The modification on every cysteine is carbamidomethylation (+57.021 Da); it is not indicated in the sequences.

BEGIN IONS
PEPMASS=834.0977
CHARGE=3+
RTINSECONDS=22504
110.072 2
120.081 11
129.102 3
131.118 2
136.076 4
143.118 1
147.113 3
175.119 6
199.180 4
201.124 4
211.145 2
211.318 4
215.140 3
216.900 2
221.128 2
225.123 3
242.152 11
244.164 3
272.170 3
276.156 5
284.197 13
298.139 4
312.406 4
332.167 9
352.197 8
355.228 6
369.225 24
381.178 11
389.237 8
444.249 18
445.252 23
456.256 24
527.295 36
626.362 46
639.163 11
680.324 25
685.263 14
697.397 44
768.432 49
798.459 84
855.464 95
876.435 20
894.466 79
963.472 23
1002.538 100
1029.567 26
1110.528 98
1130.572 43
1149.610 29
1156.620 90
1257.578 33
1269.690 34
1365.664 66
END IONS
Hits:
#1 LQPPADALDTISEFFSAAVASPPR (prob. 0.99)
PTMs: none | Error: +2.7 ppm | Bonds covered: 13 of 23 | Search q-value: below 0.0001 | Neutral mass: 2499.271 Da
Marked peaks:
175.119,y1
272.170,y2
369.225,y3
456.256,y4
527.295,y5
626.362,y6
697.397,y7
768.432,y8
855.464,y9
1002.538,y10
1149.610,y11
1365.664,y13
242.152,b2
352.197,y3-NH3
225.123,b2-NH3
201.124,internal IS
215.140,internal TI
381.178,internal PPAD
120.081,Imm-F

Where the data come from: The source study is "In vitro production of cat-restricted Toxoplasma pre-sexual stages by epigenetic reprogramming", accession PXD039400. The study covers Homo sapiens and Toxoplasma gondii RH. Experimental condition: strain: RH AP2XII-1 mAID / AP2XI-2 mAID; material: infected human foreskin fibroblast cells; genotype: AP2XII-1 and AP2XI-2 conditional double knockdown (auxin-inducible degron); treatment: indole-3-acetic acid (AP2 depletion); time: 48 h; medium: DMEM with 10% fetal bovine serum. The peptides result from digestion with trypsin. Instrument | Q Exactive HF.